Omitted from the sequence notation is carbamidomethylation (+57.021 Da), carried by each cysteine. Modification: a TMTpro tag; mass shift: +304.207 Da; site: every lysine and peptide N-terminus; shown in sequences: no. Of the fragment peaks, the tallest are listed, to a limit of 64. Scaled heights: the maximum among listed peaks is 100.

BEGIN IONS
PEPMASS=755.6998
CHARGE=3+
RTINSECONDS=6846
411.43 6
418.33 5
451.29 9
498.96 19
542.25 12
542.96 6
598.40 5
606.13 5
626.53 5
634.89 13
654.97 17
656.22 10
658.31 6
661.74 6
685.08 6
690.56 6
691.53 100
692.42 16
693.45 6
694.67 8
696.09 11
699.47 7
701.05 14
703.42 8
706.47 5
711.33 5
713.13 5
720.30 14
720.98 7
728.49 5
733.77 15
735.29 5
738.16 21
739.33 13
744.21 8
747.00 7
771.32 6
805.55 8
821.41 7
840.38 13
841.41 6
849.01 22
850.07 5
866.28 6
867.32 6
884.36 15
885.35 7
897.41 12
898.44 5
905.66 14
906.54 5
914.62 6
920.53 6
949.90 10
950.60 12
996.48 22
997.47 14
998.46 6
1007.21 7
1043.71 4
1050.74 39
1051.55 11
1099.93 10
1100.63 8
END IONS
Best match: LCDFGVSGQLIDSMANSF [probable, 90%]
Elemental formula: C92[13C]7H154N22[15N]2O32S2; Matched intensity: 45%; Bond coverage: 12 of 17; Order not shown by the fragments: C2-F4, G8-Q9, M14-A15, N16-S17
Peak annotations: 418.33 [b1], 542.25 [b7^2], 634.89 [b9^2], 656.22 [y6], 691.53 [b10^2], 771.32 [y7], 840.38 [b4], 841.41 [b4 13C], 849.01 [b13^2], 867.32 [y8-17], 884.36 [y8], 885.35 [y8 13C], 897.41 [b5], 898.44 [b5 13C], 905.66 [b14-18^2], 949.90 [b15^2], 996.48 [b6], 1050.74 [b17^2]

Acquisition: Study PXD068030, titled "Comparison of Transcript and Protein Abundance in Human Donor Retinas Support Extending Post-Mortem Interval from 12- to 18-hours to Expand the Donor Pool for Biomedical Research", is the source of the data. Taxonomy: Homo sapiens. Sample details: material: retina (macular punch inferior to fovea); mixed in multiplex: post-mortem interval 12 h and 18 h, 7 donors; fraction: high pH fraction 30% acetonitrile. Protease used: trypsin. MS instrument: Orbitrap Eclipse | fragmentation: CID. Fragment tolerance: 0.5 m/z.